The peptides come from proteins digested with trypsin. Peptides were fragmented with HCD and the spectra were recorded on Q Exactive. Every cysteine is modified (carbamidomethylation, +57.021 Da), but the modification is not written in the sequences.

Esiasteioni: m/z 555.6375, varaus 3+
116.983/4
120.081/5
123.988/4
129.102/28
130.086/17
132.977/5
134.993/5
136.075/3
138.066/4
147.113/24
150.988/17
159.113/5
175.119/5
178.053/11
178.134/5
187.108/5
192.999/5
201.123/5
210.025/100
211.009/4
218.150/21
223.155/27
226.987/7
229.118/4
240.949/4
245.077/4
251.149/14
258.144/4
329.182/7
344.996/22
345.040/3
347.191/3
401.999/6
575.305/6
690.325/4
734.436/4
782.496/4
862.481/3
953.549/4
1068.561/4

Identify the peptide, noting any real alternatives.
1. HIVRIDQLDLDEAK [99%]

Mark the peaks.
y1-18 = 129.102, y1-17 = 130.086, y1 = 147.113, y2-17 = 201.123, y2 = 218.150, a2 = 223.155, b2 = 251.149, y3-18 = 329.182, y3 = 347.191, y5 = 575.305, y6 = 690.325, b6 = 734.436, b7 = 862.481

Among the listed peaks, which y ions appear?
y1, y2, y3, y5 and y6.